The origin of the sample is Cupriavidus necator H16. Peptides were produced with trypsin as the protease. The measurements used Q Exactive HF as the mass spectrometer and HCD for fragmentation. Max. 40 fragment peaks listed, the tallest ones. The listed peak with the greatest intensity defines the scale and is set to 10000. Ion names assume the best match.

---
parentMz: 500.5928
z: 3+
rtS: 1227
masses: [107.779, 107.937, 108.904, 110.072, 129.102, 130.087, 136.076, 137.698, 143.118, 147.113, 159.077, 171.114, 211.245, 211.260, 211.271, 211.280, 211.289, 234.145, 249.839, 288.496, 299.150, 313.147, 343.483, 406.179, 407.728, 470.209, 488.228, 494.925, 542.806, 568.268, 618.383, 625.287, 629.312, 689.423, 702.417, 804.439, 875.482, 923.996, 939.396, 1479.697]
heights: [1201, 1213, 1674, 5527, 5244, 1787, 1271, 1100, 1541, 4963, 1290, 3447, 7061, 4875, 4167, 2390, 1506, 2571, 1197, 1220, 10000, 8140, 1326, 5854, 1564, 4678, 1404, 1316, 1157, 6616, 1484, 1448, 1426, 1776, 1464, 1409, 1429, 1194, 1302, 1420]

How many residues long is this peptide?
The peptide has 14 residues.

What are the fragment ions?
immonium H = 110.07 | y1-H2O = 129.10 | y1-NH3 = 130.09 | int. GL-CO = 143.12 | y1 = 147.11 | int. GL = 171.11 | y2 = 234.15 | b5++ = 313.15 | b7++ = 406.18 | b9++ = 470.21 | b4 = 488.23 | b11-H2O++ = 568.27 | y6 = 618.38 | b5 = 625.29 | y7 = 689.42 | y8 = 804.44 | y9 = 875.48

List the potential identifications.
1) MRAEHADAGLTLSK [firm, 99%]

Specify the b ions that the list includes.
b4, b5, b7 and b9.

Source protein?
Acetylornithine deacetylase (argE1, Q0KBN2), residues 304 to 317.

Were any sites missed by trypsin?
The count is 1, after R2.

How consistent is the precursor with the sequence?
The error is +0.2 ppm, given a calculated m/z of 500.5927.